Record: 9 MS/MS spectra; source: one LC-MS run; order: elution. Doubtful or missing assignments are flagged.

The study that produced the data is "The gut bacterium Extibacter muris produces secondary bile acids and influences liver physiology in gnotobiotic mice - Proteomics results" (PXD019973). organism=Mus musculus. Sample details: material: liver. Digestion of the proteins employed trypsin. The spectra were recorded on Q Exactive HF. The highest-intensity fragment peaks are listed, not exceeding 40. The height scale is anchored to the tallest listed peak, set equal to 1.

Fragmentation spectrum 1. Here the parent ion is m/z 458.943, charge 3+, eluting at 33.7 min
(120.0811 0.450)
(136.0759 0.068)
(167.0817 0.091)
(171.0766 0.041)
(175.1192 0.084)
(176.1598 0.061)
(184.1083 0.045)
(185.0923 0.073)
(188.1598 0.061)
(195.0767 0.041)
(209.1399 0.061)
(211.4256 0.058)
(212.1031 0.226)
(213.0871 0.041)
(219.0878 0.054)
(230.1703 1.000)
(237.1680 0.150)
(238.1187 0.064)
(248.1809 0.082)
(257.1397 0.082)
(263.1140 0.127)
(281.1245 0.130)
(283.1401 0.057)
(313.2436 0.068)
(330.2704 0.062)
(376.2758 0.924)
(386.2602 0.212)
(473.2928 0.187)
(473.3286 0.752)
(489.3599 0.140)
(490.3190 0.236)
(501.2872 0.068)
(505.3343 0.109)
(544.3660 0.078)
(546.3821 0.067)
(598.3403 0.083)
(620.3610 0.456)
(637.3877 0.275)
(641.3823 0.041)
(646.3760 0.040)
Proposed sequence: FK(tmt)DPNAPK(tmt) 98%
What each peak is:
| m/z | ion |
|---|---|
| 230.1703 | cleaved tag |
| 376.2758 | y1 |
| 473.3286 | y2 |
| 620.3610 | b3 |
| 120.0811 | imm. F |
| 212.1031 | PN internal |
| 473.2928 | K(tmt)D internal |
| 237.1680 | y2²⁺ |
| 505.3343 | b2 |
| 544.3660 | y3 |
| 185.0923 | DP-CO internal |
| 283.1401 | PNA internal |
| 184.1083 | PN-CO internal |
| 213.0871 | DP internal |
| 641.3823 | y4-NH3 |

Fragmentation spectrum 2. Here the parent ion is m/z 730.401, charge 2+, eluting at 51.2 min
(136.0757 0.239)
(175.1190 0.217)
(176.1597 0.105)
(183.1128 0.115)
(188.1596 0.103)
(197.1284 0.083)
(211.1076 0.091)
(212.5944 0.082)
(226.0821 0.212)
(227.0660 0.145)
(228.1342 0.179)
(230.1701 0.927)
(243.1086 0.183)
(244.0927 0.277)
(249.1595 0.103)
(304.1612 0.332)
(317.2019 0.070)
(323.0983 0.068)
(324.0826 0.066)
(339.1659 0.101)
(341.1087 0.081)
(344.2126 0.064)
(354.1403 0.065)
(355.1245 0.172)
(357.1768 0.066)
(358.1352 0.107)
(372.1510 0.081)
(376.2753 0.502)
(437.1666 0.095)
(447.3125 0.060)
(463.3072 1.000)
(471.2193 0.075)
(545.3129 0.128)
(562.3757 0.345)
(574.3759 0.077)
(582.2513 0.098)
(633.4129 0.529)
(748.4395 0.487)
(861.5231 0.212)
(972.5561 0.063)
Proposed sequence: LNQDQLDAVSK(tmt) 99%
What each peak is:
| m/z | ion |
|---|---|
| 463.3072 | y2 |
| 230.1701 | cleaved tag |
| 633.4129 | y4 |
| 376.2753 | y1 |
| 748.4395 | y5 |
| 562.3757 | y3 |
| 244.0927 | QD internal |
| 861.5231 | y6 |
| 243.1086 | NQ internal |
| 228.1342 | b2 |
| 358.1352 | NQD internal |
| 339.1659 | b3-NH3 |
| 582.2513 | b5-NH3 |
| 211.1076 | b2-NH3 |
| 372.1510 | QDQ internal |
| 471.2193 | b4 |
| 357.1768 | DQL internal |
| 972.5561 | y7-NH3 |

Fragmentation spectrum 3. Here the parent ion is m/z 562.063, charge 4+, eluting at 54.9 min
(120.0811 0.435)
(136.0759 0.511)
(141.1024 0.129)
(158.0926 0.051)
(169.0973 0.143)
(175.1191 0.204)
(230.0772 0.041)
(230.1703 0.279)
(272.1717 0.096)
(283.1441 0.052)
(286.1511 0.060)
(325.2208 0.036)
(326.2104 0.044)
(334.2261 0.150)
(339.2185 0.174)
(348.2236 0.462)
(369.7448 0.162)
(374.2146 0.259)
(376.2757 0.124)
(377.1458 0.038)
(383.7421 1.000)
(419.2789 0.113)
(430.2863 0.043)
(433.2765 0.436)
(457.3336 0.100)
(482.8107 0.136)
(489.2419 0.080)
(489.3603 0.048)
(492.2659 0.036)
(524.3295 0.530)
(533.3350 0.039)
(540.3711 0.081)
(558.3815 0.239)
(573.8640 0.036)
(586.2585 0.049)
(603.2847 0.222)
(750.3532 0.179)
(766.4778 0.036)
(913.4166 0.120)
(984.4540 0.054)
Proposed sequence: (tmt)-KVTHAVVTVPAYFNDAQR 99%
What each peak is:
| m/z | ion |
|---|---|
| 383.7421 | b5²⁺ |
| 524.3295 | b8-H2O²⁺ |
| 136.0759 | imm. Y |
| 348.2236 | b4²⁺ |
| 433.2765 | b6²⁺ |
| 120.0811 | imm. F |
| 230.1703 | cleaved tag |
| 374.2146 | y3 |
| 558.3815 | b3 |
| 603.2847 | y5 |
| 175.1191 | y1 |
| 750.3532 | y6 |
| 339.2185 | b4-H2O²⁺ |
| 169.0973 | PA internal |
| 482.8107 | b7²⁺ |
| 141.1024 | PA-CO internal |
| 913.4166 | y7 |
| 457.3336 | b2 |
| 540.3711 | b3-H2O |
| 489.2419 | y4 |
| 286.1511 | y2-NH3 |
| 984.4540 | y8 |
| 158.0926 | y1-NH3 |
| 586.2585 | y5-NH3 |
| 230.0772 | ND internal |
| 533.3350 | b8²⁺ |
| 377.1458 | FND internal |
| 766.4778 | b5 |
| 573.8640 | b9-H2O²⁺ |

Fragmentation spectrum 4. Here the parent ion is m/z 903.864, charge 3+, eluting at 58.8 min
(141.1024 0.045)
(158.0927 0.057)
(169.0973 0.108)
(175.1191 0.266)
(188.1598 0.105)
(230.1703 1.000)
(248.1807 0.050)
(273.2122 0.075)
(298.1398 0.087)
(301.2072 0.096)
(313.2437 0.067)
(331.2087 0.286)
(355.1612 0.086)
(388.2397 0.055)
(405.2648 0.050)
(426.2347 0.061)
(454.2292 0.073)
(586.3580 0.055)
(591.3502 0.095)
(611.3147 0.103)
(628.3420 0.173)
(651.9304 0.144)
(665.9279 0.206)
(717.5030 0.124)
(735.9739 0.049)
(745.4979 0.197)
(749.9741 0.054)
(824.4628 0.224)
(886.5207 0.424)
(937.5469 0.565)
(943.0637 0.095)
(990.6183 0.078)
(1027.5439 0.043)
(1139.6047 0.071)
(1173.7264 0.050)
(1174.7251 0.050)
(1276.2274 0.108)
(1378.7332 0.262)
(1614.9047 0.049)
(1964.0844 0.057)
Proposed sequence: (tmt)-ASK(tmt)PMK(tmt)PAASDLPVPAEGVR as its M+1 isotope 99%
What each peak is:
| m/z | ion |
|---|---|
| 230.1703 | cleaved tag |
| 937.5469 | y9 |
| 886.5207 | b11²⁺ |
| 331.2087 | y3 |
| 175.1191 | y1 |
| 1378.7332 | y14 |
| 824.4628 | y8 |
| 665.9279 | b6²⁺ |
| 745.4979 | b3 |
| 628.3420 | y6 |
| 717.5030 | a3 |
| 169.0973 | PA internal |
| 611.3147 | y6-NH3 |
| 301.2072 | b1 |
| 943.0637 | b12²⁺ |
| 298.1398 | PAE internal |
| 355.1612 | PAEG internal |
| 273.2122 | a1 |
| 454.2292 | PAEGV internal |
| 1139.6047 | y11 |
| 1964.0844 | y17 |
| 158.0927 | y1-NH3 |
| 388.2397 | b2 |
| 586.3580 | K(tmt)PM internal |
| 749.9741 | b8²⁺ |
| 141.1024 | PA-CO internal |

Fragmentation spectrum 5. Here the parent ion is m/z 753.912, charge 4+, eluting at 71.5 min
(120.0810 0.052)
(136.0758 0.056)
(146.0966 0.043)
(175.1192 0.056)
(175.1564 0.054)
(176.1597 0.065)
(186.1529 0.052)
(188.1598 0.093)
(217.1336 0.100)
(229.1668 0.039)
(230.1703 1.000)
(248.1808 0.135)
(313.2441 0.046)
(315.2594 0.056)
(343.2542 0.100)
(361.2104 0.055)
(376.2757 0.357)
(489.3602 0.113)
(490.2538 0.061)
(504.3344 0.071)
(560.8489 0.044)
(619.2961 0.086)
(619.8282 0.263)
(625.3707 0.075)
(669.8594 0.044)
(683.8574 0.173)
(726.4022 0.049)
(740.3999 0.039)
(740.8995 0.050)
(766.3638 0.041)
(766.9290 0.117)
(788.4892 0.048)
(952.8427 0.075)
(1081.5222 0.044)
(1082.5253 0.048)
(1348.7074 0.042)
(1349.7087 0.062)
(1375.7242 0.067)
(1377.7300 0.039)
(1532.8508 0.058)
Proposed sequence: (tmt)-MEEFK(tmt)DQLPADEC(cam)NK(tmt)LK(tmt) as its M+1 isotope 98%
What each peak is:
| m/z | ion |
|---|---|
| 230.1703 | cleaved tag |
| 376.2757 | y1 |
| 619.8282 | b6²⁺ |
| 683.8574 | b7²⁺ |
| 766.9290 | y9²⁺ |
| 489.3602 | y2 |
| 619.2961 | b3 |
| 625.3707 | y6²⁺ |
| 1349.7087 | b7-H2O iso1 |
| 490.2538 | b2 |
| 1532.8508 | y9 |
| 361.2104 | b1 |
| 120.0810 | imm. F |
| 740.8995 | b8²⁺ iso1 |
| 560.8489 | y5²⁺ |
| 1348.7074 | b7-H2O |
| 766.3638 | b4 |
| 740.3999 | b8²⁺ |

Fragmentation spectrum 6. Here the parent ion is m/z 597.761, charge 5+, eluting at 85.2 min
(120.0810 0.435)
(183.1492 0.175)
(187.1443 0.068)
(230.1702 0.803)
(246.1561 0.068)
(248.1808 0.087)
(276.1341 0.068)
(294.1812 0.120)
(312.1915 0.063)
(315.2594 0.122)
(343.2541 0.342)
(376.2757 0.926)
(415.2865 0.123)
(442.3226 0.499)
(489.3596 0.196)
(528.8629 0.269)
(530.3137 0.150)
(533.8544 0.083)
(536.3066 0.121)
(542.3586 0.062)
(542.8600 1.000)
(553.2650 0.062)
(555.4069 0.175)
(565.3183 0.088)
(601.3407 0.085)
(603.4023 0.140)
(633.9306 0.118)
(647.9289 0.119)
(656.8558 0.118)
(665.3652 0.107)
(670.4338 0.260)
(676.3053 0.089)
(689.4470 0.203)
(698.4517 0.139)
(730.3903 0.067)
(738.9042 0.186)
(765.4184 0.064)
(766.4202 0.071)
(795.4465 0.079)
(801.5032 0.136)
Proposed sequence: (tmt)-LVIN(deam)GK(tmt)PITIFQERDPTNIK(tmt) 99%
What each peak is:
| m/z | ion |
|---|---|
| 542.8600 | b6²⁺ |
| 376.2757 | y1 |
| 230.1702 | cleaved tag |
| 442.3226 | b2 |
| 120.0810 | imm. F |
| 343.2541 | b1 |
| 670.4338 | b4 |
| 689.4470 | b9-H2O²⁺ |
| 489.3596 | y2 |
| 738.9042 | y10²⁺ |
| 555.4069 | b3 |
| 530.3137 | N(deam)GK(tmt) internal |
| 603.4023 | y3 |
| 698.4517 | b9²⁺ |
| 801.5032 | y5 |
| 415.2865 | GK(tmt) internal |
| 315.2594 | a1 |
| 294.1812 | PIT-H2O internal |
| 647.9289 | b8²⁺ |
| 656.8558 | y9-NH3²⁺ |
| 665.3652 | y9²⁺ |
| 601.3407 | y8²⁺ |
| 533.8544 | b6-H2O²⁺ |
| 795.4465 | y11²⁺ |
| 276.1341 | FQ internal |
| 730.3903 | y10-NH3²⁺ |
| 312.1915 | PIT internal |

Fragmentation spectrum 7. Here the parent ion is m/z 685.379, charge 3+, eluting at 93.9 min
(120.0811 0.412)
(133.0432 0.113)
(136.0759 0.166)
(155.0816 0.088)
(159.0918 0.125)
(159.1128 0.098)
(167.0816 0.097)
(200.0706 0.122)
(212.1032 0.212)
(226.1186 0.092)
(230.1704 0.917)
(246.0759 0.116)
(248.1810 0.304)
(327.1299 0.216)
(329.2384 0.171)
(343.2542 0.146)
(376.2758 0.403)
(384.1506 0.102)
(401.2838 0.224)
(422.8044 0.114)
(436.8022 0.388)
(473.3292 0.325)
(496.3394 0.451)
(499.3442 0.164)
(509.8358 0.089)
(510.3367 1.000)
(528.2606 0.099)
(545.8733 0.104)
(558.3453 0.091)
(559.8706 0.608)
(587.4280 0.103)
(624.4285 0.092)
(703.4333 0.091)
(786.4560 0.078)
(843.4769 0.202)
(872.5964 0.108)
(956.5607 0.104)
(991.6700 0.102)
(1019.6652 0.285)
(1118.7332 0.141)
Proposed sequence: (tmt)-K(tmt)ITAFVPNDGC(cam)LNF 55%
What each peak is:
| m/z | ion |
|---|---|
| 510.3367 | b5²⁺ |
| 230.1704 | cleaved tag |
| 559.8706 | b6²⁺ |
| 120.0811 | imm. F |
| 436.8022 | b4²⁺ |
| 1019.6652 | b5 |
| 401.2838 | b3²⁺ |
| 327.1299 | PND internal |
| 1118.7332 | b6 |
| 133.0432 | imm. C(cam) |
| 872.5964 | b4 |
| 587.4280 | b1 |
| 991.6700 | a5 |
| 384.1506 | PNDG internal |

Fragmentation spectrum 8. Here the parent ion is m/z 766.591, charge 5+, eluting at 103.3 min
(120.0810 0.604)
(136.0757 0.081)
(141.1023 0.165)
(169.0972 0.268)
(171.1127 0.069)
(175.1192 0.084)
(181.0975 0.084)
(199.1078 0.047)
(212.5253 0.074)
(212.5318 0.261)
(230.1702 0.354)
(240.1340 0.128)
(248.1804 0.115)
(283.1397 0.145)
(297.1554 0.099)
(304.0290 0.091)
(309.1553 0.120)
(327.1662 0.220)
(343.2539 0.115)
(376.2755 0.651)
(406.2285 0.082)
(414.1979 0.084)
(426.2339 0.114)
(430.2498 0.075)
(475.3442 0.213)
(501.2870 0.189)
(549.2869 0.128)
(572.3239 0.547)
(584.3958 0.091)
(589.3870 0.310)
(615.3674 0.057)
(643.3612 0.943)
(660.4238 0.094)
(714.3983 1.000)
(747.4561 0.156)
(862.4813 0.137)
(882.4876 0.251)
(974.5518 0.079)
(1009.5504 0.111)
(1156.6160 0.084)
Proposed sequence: (tmt)-AEAAAAPAPAAGP(ox)GQMSFTFASPTQVFFDSANVK(tmt) 60% / (tmt)-AEAAAAPAPAAGPGQM(ox)SFTFASPTQVFFDSANVK(tmt) 20%
Too few site-determining ions to place the modification firmly.
What each peak is under the best match:
| m/z | ion |
|---|---|
| 714.3983 | b6 |
| 643.3612 | b5 |
| 376.2755 | y1 |
| 120.0810 | imm. F |
| 572.3239 | b4 |
| 230.1702 | cleaved tag |
| 589.3870 | y3 |
| 169.0972 | AP internal |
| 882.4876 | b8 |
| 327.1662 | PTQ internal |
| 475.3442 | y2 |
| 501.2870 | b3 |
| 141.1023 | AP-CO internal |
| 747.4561 | y5 |
| 862.4813 | y6 |
| 240.1340 | AAP internal |
| 309.1553 | PTQ-H2O internal |
| 426.2339 | PTQV internal |
| 1009.5504 | y7 |
| 297.1554 | PAAG internal |
| 660.4238 | y4 |
| 181.0975 | PT-H2O internal |
| 414.1979 | SPTQ internal |
| 1156.6160 | y8 |
| 430.2498 | b2 |
| 171.1127 | PT-CO internal |
| 615.3674 | a5 |
| 199.1078 | PT internal |

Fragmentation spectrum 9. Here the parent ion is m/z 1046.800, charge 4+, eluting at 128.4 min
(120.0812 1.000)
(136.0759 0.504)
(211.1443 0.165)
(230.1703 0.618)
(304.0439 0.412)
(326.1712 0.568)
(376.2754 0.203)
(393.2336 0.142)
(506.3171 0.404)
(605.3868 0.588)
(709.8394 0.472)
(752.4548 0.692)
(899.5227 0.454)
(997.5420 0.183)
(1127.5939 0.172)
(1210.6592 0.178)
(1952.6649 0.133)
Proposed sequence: (tmt)-YLVFFFYPLDFTFVC(cam)PTEIIAFGDRIEEFK(tmt) as its M+2 isotope 60%
What each peak is:
| m/z | ion |
|---|---|
| 120.0812 | imm. F |
| 752.4548 | b4 |
| 230.1703 | cleaved tag |
| 605.3868 | b3 |
| 326.1712 | PLD internal |
| 136.0759 | imm. Y |
| 899.5227 | b5 |
| 506.3171 | b2 |
| 376.2754 | y1 |
| 997.5420 | y15²⁺ |
| 211.1443 | PL internal |
| 393.2336 | b1 |